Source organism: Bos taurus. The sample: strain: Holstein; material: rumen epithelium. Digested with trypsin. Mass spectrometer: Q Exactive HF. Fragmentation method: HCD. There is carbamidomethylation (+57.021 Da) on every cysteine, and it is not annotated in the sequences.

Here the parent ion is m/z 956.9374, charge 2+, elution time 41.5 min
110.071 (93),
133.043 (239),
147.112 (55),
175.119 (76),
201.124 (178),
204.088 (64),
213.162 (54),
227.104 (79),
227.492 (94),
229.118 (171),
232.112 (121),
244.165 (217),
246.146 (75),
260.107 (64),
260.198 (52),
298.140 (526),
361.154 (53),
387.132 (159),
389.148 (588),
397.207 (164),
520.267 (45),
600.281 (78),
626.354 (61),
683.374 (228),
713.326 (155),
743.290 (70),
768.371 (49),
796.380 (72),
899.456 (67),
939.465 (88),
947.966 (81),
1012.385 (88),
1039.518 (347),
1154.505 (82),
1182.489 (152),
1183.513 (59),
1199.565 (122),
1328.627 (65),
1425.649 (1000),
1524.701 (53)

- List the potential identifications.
  DICVPECPCVGPDGLPK
Confidence: high

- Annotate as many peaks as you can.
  [(147.11, "y1"), (244.17, "y2"), (626.35, "y6"), (683.37, "y7"), (1039.52, "y10"), (520.27, "y10²⁺"), (1199.57, "y11"), (600.28, "y11²⁺"), (1425.65, "y13"), (713.33, "y13²⁺"), (1524.70, "y14"), (229.12, "b2"), (389.15, "b3"), (201.12, "a2"), (361.15, "a3"), (227.10, "internal PE"), (232.11, "internal CV-CO"), (260.11, "internal CV"), (387.13, "internal PEC"), (133.04, "imm C(cam)")]

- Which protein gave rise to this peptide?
  Mucin-5B (MUC5B, F2FB42), residues 6315 to 6331.

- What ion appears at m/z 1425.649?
  The signal at m/z 1425.649 is annotated y13: the last 13 residues (PECPCVGPDGLPK), charge 1+.

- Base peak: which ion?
  The annotation at m/z 1425.649 is y13, which stands for the last 13 residues (PECPCVGPDGLPK), charge 1+.

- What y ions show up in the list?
  y1, y2, y6, y7, y10, y11, y13 and y14.